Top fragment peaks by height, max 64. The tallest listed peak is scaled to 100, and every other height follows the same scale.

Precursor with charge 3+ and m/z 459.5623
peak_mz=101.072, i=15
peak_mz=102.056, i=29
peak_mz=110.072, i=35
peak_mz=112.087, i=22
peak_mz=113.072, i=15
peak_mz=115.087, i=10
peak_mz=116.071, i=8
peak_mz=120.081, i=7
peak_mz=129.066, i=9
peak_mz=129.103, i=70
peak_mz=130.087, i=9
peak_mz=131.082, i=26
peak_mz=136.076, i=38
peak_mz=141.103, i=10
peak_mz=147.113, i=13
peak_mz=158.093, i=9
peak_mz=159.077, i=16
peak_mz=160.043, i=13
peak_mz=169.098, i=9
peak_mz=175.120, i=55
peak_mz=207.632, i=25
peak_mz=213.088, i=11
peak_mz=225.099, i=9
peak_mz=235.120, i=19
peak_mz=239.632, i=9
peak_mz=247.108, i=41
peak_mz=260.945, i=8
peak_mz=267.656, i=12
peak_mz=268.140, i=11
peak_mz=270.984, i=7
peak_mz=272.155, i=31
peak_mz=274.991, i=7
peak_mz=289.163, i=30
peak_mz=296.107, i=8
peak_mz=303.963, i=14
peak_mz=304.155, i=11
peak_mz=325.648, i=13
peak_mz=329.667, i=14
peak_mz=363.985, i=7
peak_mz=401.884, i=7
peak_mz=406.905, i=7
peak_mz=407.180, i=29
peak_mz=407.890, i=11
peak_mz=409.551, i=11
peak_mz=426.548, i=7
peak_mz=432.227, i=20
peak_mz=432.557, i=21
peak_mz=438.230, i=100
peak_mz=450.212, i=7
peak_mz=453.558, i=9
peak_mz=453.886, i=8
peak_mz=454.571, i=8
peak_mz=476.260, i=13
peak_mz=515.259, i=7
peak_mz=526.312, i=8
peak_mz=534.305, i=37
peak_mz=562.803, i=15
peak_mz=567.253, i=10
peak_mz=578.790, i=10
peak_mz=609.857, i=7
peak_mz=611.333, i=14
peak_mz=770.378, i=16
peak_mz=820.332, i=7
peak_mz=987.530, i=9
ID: QRLQEDEM[Oxidation]RR, 90%
PTMs: oxidation on M8; Theoretical neutral mass: 1375.6626 Da; Precursor error: +1.8 ppm; Explained intensity: 33%; Bonds covered: 4 of 9; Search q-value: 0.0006; Protein: UBX domain-containing protein 1 (UBXN1, Q04323); Measured neutral mass: 1375.665 Da; Residues whose order the peaks leave open: Q1-Q4, E5-D6, M8-R9
Peak assignments:
| m/z | ion |
|---|---|
| 175.12 | y_1 +R |
| 239.63 | y_3²⁺ +M[Oxidation]R |
| 304.16 | y_4²⁺ +E |
| 526.31 | b_4 |
| 770.38 | b_6 +ED |
| 450.21 | b_7²⁺ +E |
| 158.09 | y_1-NH3 |
| 207.63 | y_3-CH4SO²⁺ |
| 272.16 | y_4-CH4SO²⁺ |
| 268.14 | b_2-NH3 |
| 101.07 | a_1 |
| 438.23 | parent-CH4SO³⁺ |
| 453.56 | parent-H2O³⁺ |
| 453.89 | parent-NH3³⁺ |
| 102.06 | Imm-E |
| 112.09 | Imm-R-NH3 |

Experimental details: Conditions of this sample: organism: Homo sapiens; hepatitis C virus; strain: Huh7.5; material: cell lysate streptavidin pull-down; extract: biotinylated proteins, streptavidin enrichment, in-gel trypsin digest. The peptides result from digestion with trypsin. Mass spectrometer: Q Exactive. Fragmentation method: HCD.